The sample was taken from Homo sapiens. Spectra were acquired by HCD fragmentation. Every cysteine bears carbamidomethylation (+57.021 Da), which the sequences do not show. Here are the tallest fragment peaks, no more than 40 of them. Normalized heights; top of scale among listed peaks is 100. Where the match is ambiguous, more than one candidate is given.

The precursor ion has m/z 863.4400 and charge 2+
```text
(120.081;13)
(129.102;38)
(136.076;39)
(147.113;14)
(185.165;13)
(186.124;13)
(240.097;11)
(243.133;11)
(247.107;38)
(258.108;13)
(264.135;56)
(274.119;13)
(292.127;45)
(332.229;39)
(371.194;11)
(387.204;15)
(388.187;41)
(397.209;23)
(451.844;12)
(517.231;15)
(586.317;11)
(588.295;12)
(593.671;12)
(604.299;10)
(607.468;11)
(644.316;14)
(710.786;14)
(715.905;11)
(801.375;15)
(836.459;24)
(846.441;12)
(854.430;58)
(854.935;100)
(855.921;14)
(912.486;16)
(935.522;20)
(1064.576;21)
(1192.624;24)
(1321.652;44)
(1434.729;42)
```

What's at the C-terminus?
Lysine, symbol K.

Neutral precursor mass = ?
The value is 1724.865 Da, the product of (m/z − 1.00728) and 2.

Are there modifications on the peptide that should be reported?
None.

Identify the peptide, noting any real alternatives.
QYLEQEVEEFVGKK (0.99)

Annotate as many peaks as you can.
147.113  y1 +K
332.229  y3 +GK
836.459  y7
935.522  y8 +V
1064.576  y9 +E
1192.624  y10 +Q
1321.652  y11 +E
1434.729  y12 +L
292.127  b2 +QY
129.102  y1-H2O
588.295  y10-NH3++
274.119  b2-H2O
387.204  b3-H2O
388.187  b3-NH3
517.231  b4-NH3
644.316  b5-H2O
264.135  a2
854.430  precursor-H2O++
854.935  precursor-NH3++
186.124  int GK
240.097  int EQ-H2O
243.133  int LE
258.108  int EQ
371.194  int LEQ
120.081  F immonium
136.076  Y immonium